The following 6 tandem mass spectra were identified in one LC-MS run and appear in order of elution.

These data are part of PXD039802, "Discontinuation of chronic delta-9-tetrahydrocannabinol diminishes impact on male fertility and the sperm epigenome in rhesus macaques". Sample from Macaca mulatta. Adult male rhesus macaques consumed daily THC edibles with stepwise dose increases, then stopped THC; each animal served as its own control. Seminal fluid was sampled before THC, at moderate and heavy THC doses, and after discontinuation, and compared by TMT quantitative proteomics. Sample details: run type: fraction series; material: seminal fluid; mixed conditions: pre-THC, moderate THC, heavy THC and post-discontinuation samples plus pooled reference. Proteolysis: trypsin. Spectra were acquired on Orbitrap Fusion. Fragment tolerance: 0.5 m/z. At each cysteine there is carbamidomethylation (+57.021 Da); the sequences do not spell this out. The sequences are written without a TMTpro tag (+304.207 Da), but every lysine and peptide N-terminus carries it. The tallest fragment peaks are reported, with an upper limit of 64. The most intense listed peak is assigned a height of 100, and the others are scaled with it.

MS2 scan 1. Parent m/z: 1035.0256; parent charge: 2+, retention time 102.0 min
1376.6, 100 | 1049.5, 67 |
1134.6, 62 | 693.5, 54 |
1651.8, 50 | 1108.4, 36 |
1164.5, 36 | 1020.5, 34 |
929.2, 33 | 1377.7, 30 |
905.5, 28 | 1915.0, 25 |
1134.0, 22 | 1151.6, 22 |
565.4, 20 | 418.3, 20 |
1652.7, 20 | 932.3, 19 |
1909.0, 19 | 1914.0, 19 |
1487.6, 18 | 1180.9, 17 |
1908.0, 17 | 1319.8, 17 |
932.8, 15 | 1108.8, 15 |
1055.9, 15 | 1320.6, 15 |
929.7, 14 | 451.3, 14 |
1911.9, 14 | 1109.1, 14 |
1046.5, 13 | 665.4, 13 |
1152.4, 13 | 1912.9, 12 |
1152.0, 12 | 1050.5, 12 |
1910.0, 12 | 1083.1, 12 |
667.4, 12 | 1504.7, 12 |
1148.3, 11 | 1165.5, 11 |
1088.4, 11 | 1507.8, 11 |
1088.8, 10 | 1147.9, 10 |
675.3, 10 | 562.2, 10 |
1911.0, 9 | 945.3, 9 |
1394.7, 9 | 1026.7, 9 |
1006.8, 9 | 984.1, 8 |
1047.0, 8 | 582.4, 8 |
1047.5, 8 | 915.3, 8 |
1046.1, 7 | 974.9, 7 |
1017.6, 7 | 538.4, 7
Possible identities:
#1 LFQPDDTCIISGWGR, 99%
Mass error: -0.3 ppm; Intensity explained: 46%; Cleavages seen: 7 of 14
Explained peaks:
1376.6, 100 (y12) | 1049.5, 67 (y9) |
1134.6, 62 (?) | 693.5, 54 (b3) |
1651.8, 50 (y14) | 1108.4, 36 (?) |
1164.5, 36 (y10) | 1020.5, 34 (b6) |
929.2, 33 (?) | 1377.7, 30 (y12 M+1) |
905.5, 28 (b5) | 1915.0, 25 (?) |
1134.0, 22 (?) | 1151.6, 22 (?) |
565.4, 20 (b2) | 418.3, 20 (b1) |
1652.7, 20 (y14 M+1) | 932.3, 19 (?) |
1909.0, 19 (?) | 1914.0, 19 (?) |
1487.6, 18 (y13-NH3) | 1180.9, 17 (?) |
1908.0, 17 (?) | 1319.8, 17 (?) |
932.8, 15 (?) | 1108.8, 15 (?) |
1055.9, 15 (?) | 1320.6, 15 (?) |
929.7, 14 (?) | 451.3, 14 (?) |
1911.9, 14 (?) | 1109.1, 14 (?) |
1046.5, 13 (?) | 665.4, 13 (a3) |
1152.4, 13 (?) | 1912.9, 12 (?) |
1152.0, 12 (?) | 1050.5, 12 (y9 M+1) |
1910.0, 12 (?) | 1083.1, 12 (?) |
667.4, 12 (?) | 1504.7, 12 (y13) |
1148.3, 11 (?) | 1165.5, 11 (y10 M+1) |
1088.4, 11 (?) | 1507.8, 11 (b10) |
1088.8, 10 (?) | 1147.9, 10 (?) |
675.3, 10 (y6) | 562.2, 10 (y5) |
1911.0, 9 (?) | 945.3, 9 (?) |
1394.7, 9 (b9) | 1026.7, 9 (?) |
1006.8, 9 (?) | 984.1, 8 (?) |
1047.0, 8 (?) | 582.4, 8 (?) |
1047.5, 8 (?) | 915.3, 8 (?) |
1046.1, 7 (?) | 974.9, 7 (?) |
1017.6, 7 (?) | 538.4, 7 (?)

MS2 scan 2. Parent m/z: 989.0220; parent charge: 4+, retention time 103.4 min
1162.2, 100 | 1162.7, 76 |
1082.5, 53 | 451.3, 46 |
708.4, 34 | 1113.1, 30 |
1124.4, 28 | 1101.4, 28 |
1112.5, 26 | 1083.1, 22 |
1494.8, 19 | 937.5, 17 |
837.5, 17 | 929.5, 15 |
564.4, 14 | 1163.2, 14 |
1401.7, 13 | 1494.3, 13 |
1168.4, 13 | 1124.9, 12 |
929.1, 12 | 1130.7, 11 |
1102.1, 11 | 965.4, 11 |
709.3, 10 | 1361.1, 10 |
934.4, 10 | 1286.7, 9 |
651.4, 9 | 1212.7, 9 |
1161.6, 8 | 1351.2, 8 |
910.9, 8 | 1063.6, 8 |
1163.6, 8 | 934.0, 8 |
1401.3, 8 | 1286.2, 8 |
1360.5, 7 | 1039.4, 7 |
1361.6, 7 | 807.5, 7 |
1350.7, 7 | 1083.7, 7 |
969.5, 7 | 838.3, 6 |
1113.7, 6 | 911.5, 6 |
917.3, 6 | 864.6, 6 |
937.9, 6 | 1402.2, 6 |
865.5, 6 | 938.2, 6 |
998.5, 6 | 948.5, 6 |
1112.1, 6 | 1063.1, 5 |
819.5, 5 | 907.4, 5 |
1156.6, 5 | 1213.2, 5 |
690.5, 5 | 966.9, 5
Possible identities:
#1 MLLADQGQSWKEEVVTM[Oxidation]ETWQEGSLK picked at isotope +1, 90%
Intensity explained: 40%; Cleavages seen: 16 of 25
Explained peaks:
1162.2, 100 (b15++) | 1162.7, 76 (?) |
1082.5, 53 (?) | 451.3, 46 (y1) |
708.4, 34 (y4) | 1113.1, 30 (?) |
1124.4, 28 (?) | 1101.4, 28 (?) |
1112.5, 26 (b14++) | 1083.1, 22 (?) |
1494.8, 19 (b20++) | 937.5, 17 (?) |
837.5, 17 (y5) | 929.5, 15 (?) |
564.4, 14 (y2) | 1163.2, 14 (?) |
1401.7, 13 (?) | 1494.3, 13 (?) |
1168.4, 13 (?) | 1124.9, 12 (?) |
929.1, 12 (?) | 1130.7, 11 (?) |
1102.1, 11 (?) | 965.4, 11 (y6) |
709.3, 10 (y4 M+1) | 1361.1, 10 (?) |
934.4, 10 (?) | 1286.7, 9 (?) |
651.4, 9 (y3) | 1212.7, 9 (b16++) |
1161.6, 8 (b8) | 1351.2, 8 (b18++) |
910.9, 8 (?) | 1063.6, 8 (?) |
1163.6, 8 (?) | 934.0, 8 (b11++) |
1401.3, 8 (b19++) | 1286.2, 8 (b17++) |
1360.5, 7 (?) | 1039.4, 7 (?) |
1361.6, 7 (?) | 807.5, 7 (?) |
1350.7, 7 (?) | 1083.7, 7 (?) |
969.5, 7 (?) | 838.3, 6 (y5 M+1) |
1113.7, 6 (?) | 911.5, 6 (?) |
917.3, 6 (?) | 864.6, 6 (?) |
937.9, 6 (?) | 1402.2, 6 (?) |
865.5, 6 (?) | 938.2, 6 (?) |
998.5, 6 (b12++) | 948.5, 6 (?) |
1112.1, 6 (?) | 1063.1, 5 (b13++) |
819.5, 5 (y5-H2O) | 907.4, 5 (?) |
1156.6, 5 (?) | 1213.2, 5 (?) |
690.5, 5 (y4-H2O) | 966.9, 5 (?)

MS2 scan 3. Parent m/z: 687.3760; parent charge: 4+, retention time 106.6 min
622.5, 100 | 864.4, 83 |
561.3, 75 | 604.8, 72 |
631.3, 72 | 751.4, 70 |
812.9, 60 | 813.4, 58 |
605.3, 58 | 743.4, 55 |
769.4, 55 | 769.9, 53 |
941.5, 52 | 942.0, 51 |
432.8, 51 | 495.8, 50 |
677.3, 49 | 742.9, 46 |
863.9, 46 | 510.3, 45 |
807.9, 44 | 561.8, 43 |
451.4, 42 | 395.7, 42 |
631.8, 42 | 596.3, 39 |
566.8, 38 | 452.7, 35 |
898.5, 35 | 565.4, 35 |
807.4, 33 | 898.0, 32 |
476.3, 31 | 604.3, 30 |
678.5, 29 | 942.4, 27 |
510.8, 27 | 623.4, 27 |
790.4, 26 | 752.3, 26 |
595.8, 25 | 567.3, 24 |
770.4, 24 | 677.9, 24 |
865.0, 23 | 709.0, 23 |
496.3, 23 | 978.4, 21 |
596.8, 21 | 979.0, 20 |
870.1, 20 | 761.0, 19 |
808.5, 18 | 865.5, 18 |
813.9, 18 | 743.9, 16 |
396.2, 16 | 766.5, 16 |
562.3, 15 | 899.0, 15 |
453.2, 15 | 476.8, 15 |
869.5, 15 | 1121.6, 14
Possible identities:
#1 GGGAGFISGLSYLELDNPAGNK picked at isotope +1, 95%
Intensity explained: 37%; Cleavages seen: 15 of 21
Explained peaks:
622.5, 100 (y3) | 864.4, 83 (?) |
561.3, 75 (?) | 604.8, 72 (b11++) |
631.3, 72 (?) | 751.4, 70 (b6) |
812.9, 60 (y12++) | 813.4, 58 (?) |
605.3, 58 (?) | 743.4, 55 (b13++) |
769.4, 55 (y11++) | 769.9, 53 (?) |
941.5, 52 (y15++) | 942.0, 51 (?) |
432.8, 51 (?) | 495.8, 50 (?) |
677.3, 49 (?) | 742.9, 46 (?) |
863.9, 46 (b15++) | 510.3, 45 (?) |
807.9, 44 (b14++) | 561.8, 43 (?) |
451.4, 42 (y1) | 395.7, 42 (?) |
631.8, 42 (?) | 596.3, 39 (?) |
566.8, 38 (?) | 452.7, 35 (?) |
898.5, 35 (y14++) | 565.4, 35 (y2) |
807.4, 33 (?) | 898.0, 32 (?) |
476.3, 31 (b3) | 604.3, 30 (b5) |
678.5, 29 (?) | 942.4, 27 (?) |
510.8, 27 (?) | 623.4, 27 (y3 M+1) |
790.4, 26 (y5) | 752.3, 26 (b6 M+1) |
595.8, 25 (?) | 567.3, 24 (?) |
770.4, 24 (?) | 677.9, 24 (?) |
865.0, 23 (?) | 709.0, 23 (?) |
496.3, 23 (?) | 978.4, 21 (b17++) |
596.8, 21 (?) | 979.0, 20 (?) |
870.1, 20 (?) | 761.0, 19 (?) |
808.5, 18 (?) | 865.5, 18 (?) |
813.9, 18 (?) | 743.9, 16 (?) |
396.2, 16 (?) | 766.5, 16 (?) |
562.3, 15 (?) | 899.0, 15 (?) |
453.2, 15 (?) | 476.8, 15 (?) |
869.5, 15 (y13++) | 1121.6, 14 (b10)

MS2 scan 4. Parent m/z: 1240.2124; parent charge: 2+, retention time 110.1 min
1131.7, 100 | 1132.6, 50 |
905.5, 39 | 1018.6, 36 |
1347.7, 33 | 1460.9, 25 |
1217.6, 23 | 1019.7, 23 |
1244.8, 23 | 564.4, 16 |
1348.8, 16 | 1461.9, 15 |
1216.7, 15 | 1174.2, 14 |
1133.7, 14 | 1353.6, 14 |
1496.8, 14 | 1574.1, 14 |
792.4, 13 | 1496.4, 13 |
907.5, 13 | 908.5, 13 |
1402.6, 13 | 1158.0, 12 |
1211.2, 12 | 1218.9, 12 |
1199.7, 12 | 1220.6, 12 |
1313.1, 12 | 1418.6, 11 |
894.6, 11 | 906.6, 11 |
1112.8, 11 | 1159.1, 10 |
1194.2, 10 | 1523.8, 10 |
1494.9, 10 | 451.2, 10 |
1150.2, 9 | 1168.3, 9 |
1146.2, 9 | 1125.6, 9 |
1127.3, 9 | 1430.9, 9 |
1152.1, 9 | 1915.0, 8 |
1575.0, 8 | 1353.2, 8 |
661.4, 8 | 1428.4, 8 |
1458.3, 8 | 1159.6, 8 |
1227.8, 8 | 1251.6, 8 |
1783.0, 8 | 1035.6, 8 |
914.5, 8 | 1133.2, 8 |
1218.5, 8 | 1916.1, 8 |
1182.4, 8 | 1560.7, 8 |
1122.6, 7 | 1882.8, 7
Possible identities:
#1 ELNMIILLPNENTDLK picked at isotope +1, 99%
Intensity explained: 57%; Cleavages seen: 9 of 15
Explained peaks:
1131.7, 100 (b7) | 1132.6, 50 (b7 M+1) |
905.5, 39 (b5) | 1018.6, 36 (b6) |
1347.7, 33 (y9) | 1460.9, 25 (y10) |
1217.6, 23 (y8-NH3) | 1019.7, 23 (b6 M+1) |
1244.8, 23 (b8) | 564.4, 16 (y2) |
1348.8, 16 (y9 M+1) | 1461.9, 15 (y10 M+1) |
1216.7, 15 (y8-H2O) | 1174.2, 14 (?) |
1133.7, 14 (?) | 1353.6, 14 (?) |
1496.8, 14 (?) | 1574.1, 14 (y11) |
792.4, 13 (b4) | 1496.4, 13 (?) |
907.5, 13 (?) | 908.5, 13 (?) |
1402.6, 13 (?) | 1158.0, 12 (?) |
1211.2, 12 (?) | 1218.9, 12 (?) |
1199.7, 12 (?) | 1220.6, 12 (?) |
1313.1, 12 (?) | 1418.6, 11 (?) |
894.6, 11 (y5) | 906.6, 11 (b5 M+1) |
1112.8, 11 (?) | 1159.1, 10 (?) |
1194.2, 10 (?) | 1523.8, 10 (?) |
1494.9, 10 (?) | 451.2, 10 (y1) |
1150.2, 9 (?) | 1168.3, 9 (?) |
1146.2, 9 (?) | 1125.6, 9 (?) |
1127.3, 9 (?) | 1430.9, 9 (?) |
1152.1, 9 (?) | 1915.0, 8 (b14) |
1575.0, 8 (y11 M+1) | 1353.2, 8 (?) |
661.4, 8 (b3) | 1428.4, 8 (?) |
1458.3, 8 (?) | 1159.6, 8 (?) |
1227.8, 8 (b8-NH3) | 1251.6, 8 (?) |
1783.0, 8 (b13-NH3) | 1035.6, 8 (?) |
914.5, 8 (?) | 1133.2, 8 (?) |
1218.5, 8 (y8-NH3 M+1) | 1916.1, 8 (b14 M+1) |
1182.4, 8 (?) | 1560.7, 8 (?) |
1122.6, 7 (?) | 1882.8, 7 (?)

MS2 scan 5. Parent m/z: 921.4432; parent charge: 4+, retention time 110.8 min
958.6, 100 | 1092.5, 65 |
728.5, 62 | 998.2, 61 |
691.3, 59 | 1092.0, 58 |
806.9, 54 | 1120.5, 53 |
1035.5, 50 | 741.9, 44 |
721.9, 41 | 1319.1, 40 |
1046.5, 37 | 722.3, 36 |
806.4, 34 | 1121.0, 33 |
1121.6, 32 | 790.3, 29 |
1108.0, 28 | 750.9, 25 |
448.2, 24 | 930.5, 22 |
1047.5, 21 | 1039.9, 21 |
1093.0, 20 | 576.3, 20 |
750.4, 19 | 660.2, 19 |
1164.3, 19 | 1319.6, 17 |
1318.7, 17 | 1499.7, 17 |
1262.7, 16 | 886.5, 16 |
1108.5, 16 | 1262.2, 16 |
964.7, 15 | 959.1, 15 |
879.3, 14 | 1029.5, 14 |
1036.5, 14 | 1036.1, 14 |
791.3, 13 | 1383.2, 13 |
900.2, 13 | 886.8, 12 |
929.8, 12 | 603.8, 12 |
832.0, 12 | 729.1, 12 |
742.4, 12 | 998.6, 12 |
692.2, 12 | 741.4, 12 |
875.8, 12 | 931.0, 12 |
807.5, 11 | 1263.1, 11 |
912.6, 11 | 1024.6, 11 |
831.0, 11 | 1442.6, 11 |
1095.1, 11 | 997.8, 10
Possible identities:
#1 HFIQDTCLYECSPNLGPWIQQVDQSWR picked at isotope +1, 90%
Intensity explained: 45%; Cleavages seen: 14 of 26
Explained peaks:
958.6, 100 (?) | 1092.5, 65 (?) |
728.5, 62 (?) | 998.2, 61 (?) |
691.3, 59 (y5) | 1092.0, 58 (b15++) |
806.9, 54 (y13++) | 1120.5, 53 (b16++) |
1035.5, 50 (b14++) | 741.9, 44 (b9++) |
721.9, 41 (y11++) | 1319.1, 40 (?) |
1046.5, 37 (y8 or b6) | 722.3, 36 (?) |
806.4, 34 (b10++) | 1121.0, 33 (?) |
1121.6, 32 (?) | 790.3, 29 (y6) |
1108.0, 28 (?) | 750.9, 25 (?) |
448.2, 24 (y3) | 930.5, 22 (?) |
1047.5, 21 (?) | 1039.9, 21 (?) |
1093.0, 20 (?) | 576.3, 20 (y4) |
750.4, 19 (y12++) | 660.2, 19 (b8++) |
1164.3, 19 (?) | 1319.6, 17 (b8) |
1318.7, 17 (y21++ or b19++) | 1499.7, 17 (y12) |
1262.7, 16 (?) | 886.5, 16 (b11++) |
1108.5, 16 (?) | 1262.2, 16 (b18++) |
964.7, 15 (?) | 959.1, 15 (?) |
879.3, 14 (?) | 1029.5, 14 (b6-NH3 or y8-NH3) |
1036.5, 14 (?) | 1036.1, 14 (y17++) |
791.3, 13 (y6 M+1) | 1383.2, 13 (?) |
900.2, 13 (?) | 886.8, 12 (?) |
929.8, 12 (?) | 603.8, 12 (b7++) |
832.0, 12 (?) | 729.1, 12 (?) |
742.4, 12 (?) | 998.6, 12 (?) |
692.2, 12 (y5 M+1) | 741.4, 12 (?) |
875.8, 12 (?) | 931.0, 12 (?) |
807.5, 11 (?) | 1263.1, 11 (?) |
912.6, 11 (y15++) | 1024.6, 11 (?) |
831.0, 11 (?) | 1442.6, 11 (y11) |
1095.1, 11 (?) | 997.8, 10 (?)

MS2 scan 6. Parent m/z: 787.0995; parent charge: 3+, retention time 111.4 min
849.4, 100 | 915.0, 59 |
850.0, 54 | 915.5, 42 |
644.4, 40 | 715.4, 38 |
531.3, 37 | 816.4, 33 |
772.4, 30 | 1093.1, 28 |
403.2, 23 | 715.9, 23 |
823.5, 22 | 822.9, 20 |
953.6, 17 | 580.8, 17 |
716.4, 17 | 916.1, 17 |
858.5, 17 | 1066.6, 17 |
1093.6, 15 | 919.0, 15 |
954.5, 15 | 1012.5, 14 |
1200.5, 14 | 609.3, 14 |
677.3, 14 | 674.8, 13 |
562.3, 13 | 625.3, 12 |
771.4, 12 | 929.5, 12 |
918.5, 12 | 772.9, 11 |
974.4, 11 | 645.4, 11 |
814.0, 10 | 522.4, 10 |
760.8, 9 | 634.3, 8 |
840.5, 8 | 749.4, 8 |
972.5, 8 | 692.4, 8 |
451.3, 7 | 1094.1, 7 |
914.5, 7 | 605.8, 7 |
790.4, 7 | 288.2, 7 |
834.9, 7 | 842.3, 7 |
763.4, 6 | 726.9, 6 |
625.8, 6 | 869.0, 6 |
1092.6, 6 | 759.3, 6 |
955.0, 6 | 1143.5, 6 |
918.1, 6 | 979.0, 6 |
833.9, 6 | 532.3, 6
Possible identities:
#1 IDSGLYLGSGYLTAIQN[Deamidated]LR, 90%
#2 IDSGLYLGSGYLTAIQ[Deamidated]NLR, 5%
The doubt is over which residue is modified.
Mass error: +0.5 ppm; Intensity explained: 57%; Cleavages seen: 15 of 18
Explained peaks, assuming the first:
849.4, 100 (b14-H2O++) | 915.0, 59 (b15++) |
850.0, 54 (?) | 915.5, 42 (?) |
644.4, 40 (y5) | 715.4, 38 (y6) |
531.3, 37 (y4) | 816.4, 33 (y7) |
772.4, 30 (b5-H2O or b12++) | 1093.1, 28 (b18++) |
403.2, 23 (y3) | 715.9, 23 (b11++) |
823.5, 22 (?) | 822.9, 20 (b13++) |
953.6, 17 (b6) | 580.8, 17 (?) |
716.4, 17 (?) | 916.1, 17 (?) |
858.5, 17 (b14++) | 1066.6, 17 (b7) |
1093.6, 15 (?) | 919.0, 15 (?) |
954.5, 15 (?) | 1012.5, 14 (?) |
1200.5, 14 (?) | 609.3, 14 (?) |
677.3, 14 (b4) | 674.8, 13 (?) |
562.3, 13 (b8++) | 625.3, 12 (b10-H2O++) |
771.4, 12 (?) | 929.5, 12 (y8) |
918.5, 12 (?) | 772.9, 11 (?) |
974.4, 11 (?) | 645.4, 11 (y5 M+1) |
814.0, 10 (b13-H2O++) | 522.4, 10 (?) |
760.8, 9 (?) | 634.3, 8 (b10++) |
840.5, 8 (?) | 749.4, 8 (?) |
972.5, 8 (?) | 692.4, 8 (?) |
451.3, 7 (?) | 1094.1, 7 (?) |
914.5, 7 (?) | 605.8, 7 (b9++) |
790.4, 7 (b5) | 288.2, 7 (y2) |
834.9, 7 (?) | 842.3, 7 (?) |
763.4, 6 (b12-H2O++) | 726.9, 6 (?) |
625.8, 6 (?) | 869.0, 6 (?) |
1092.6, 6 (y9) | 759.3, 6 (?) |
955.0, 6 (?) | 1143.5, 6 (?) |
918.1, 6 (?) | 979.0, 6 (b16++) |
833.9, 6 (?) | 532.3, 6 (y4 M+1)